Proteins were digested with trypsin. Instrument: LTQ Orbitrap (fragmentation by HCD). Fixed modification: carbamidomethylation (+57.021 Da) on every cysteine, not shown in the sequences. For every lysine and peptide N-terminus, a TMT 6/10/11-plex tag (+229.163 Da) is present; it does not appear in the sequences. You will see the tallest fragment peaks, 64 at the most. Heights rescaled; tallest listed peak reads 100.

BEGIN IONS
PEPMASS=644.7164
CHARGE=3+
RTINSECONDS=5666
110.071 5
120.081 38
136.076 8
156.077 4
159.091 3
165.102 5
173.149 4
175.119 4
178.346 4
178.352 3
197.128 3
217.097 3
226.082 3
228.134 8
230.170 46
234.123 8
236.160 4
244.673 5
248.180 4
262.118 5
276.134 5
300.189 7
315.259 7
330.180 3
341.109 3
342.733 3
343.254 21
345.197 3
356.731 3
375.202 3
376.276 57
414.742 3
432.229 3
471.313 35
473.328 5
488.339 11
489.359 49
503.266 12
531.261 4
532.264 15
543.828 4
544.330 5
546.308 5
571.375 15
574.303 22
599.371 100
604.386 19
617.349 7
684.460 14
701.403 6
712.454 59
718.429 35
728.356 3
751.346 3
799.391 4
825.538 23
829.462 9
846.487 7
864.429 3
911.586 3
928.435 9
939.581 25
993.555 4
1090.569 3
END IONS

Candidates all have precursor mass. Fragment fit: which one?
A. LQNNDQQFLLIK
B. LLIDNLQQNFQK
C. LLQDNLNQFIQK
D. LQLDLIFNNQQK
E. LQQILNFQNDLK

(E)

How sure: 0.99
Matched peaks: 376.276 [y1] | 489.359 [y2] | 604.386 [y3] | 718.429 [y4] | 846.487 [y5] | 993.555 [y6] | 343.254 [b1] | 471.313 [b2] | 599.371 [b3] | 712.454 [b4] | 825.538 [b5] | 939.581 [b6] | 701.403 [y4-NH3] | 829.462 [y5-NH3] | 414.742 [y5-H2O²⁺] | 1090.569 [y7-NH3] | 315.259 [a1] | 571.375 [a3] | 684.460 [a4] | 911.586 [a6] | 228.134 [internal-LN] | 234.123 [internal-NF-CO] | 262.118 [internal-NF] | 276.134 [internal-FQ] | 375.202 [internal-LNF] | 120.081 [F immonium] | 230.170 [intact tag]